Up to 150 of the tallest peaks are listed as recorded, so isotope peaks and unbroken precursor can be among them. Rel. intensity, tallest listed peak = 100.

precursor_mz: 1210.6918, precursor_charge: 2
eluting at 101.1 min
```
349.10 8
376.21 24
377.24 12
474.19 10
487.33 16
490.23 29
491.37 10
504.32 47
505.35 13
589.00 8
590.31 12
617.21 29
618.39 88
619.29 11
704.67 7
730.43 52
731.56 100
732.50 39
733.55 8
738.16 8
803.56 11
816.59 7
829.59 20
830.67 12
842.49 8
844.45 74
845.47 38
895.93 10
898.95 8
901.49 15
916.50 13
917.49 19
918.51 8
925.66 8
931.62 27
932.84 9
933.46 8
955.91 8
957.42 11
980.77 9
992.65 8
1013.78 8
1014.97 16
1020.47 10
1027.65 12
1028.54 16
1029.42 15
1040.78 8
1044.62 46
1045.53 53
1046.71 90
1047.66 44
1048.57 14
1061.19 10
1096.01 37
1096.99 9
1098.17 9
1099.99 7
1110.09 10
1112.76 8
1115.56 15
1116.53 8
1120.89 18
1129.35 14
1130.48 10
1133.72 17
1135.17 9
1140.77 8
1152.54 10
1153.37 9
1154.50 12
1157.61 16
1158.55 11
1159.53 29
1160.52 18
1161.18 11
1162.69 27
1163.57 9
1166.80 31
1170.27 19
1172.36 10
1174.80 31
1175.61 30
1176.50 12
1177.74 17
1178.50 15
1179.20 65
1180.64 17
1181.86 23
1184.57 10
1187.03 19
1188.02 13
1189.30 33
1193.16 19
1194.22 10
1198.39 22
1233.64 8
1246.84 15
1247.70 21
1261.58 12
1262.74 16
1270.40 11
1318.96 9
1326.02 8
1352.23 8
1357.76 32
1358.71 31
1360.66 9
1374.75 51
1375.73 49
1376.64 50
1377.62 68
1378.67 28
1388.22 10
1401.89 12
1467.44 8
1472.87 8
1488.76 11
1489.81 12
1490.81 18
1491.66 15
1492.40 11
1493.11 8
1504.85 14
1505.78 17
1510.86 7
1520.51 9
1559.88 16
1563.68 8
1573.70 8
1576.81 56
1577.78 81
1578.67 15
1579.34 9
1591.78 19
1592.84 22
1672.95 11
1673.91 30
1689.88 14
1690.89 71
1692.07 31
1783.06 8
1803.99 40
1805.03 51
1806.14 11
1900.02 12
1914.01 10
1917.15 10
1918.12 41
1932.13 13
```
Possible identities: {"[TMT6plex]-FIQLLSDQSDQSVLIQK[TMT6plex]": "near certain, 99%"}
Mods: a TMT 6/10/11-plex tag on the N-terminus and a TMT 6/10/11-plex tag on K17
Molecular formula: C103[13C]8H184N24[15N]2O33
Calculated mass: 2419.3728 Da
Error: -1.6 ppm
Organism: Homo sapiens
Order not fixed by the main ion series: none
Fragment assignments: 731.56 is b4, 1046.71 is b7, 618.39 is b3, 844.45 is b5, 1690.89 is b13, 1576.81 is y12, 730.43 is y4, 1374.75 is y10, 1805.03 is b14 13C, 1376.64 is b10, 1375.73 is y10 13C, 504.32 is y2, 1044.62 is y7, 1047.66 is b7 13C, 1803.99 is b14, 732.50 is b4 13C, 845.47 is b5 13C, 1692.07 is b13 13C, 490.23 is b2, 1159.53 is y8, 931.62 is b6, 376.21 is y1, 1592.84 is b12 13C, 829.59 is y5, 1591.78 is b12, 1160.52 is y8 13C, 487.33 is y2-NH3, 1028.54 is b7-H2O, 1157.61 is b8-NH3, 1246.84 is y9, 1504.85 is b11, 1689.88 is y13, 916.50 is y6, 505.35 is y2 13C, 1489.81 is y11, 1027.65 is y7-NH3, 1261.58 is b9, 377.24 is b1, 1900.02 is b15-NH3, 830.67 is y5 13C, 590.31 is a3, 1672.95 is b13-H2O or y13-NH3, 619.29 is b3 13C, 1158.55 is b8-NH3 13C, 1917.15 is b15, 491.37 is b2 13C, 1914.01 is y15-NH3, 1573.70 is b12-H2O, 1233.64 is a9, 816.59 is a5

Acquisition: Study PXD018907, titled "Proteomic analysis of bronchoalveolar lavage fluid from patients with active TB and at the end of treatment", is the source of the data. The sample is from Homo sapiens. BALF supernatant filtered, concentrated, albumin/IgG depleted, acetone precipitated, FASP trypsin digestion, TMT 10-plex labelling, pooled, C18 StageTip high-pH fractionation (10 fractions); nanoLC C18, Orbitrap Fusion Lumos, positive DDA SPS-MS3. Digestion enzyme: trypsin. Instrument and fragmentation method: Orbitrap Fusion Lumos, CID. The fragment scans are low resolution (about ±0.5 m/z).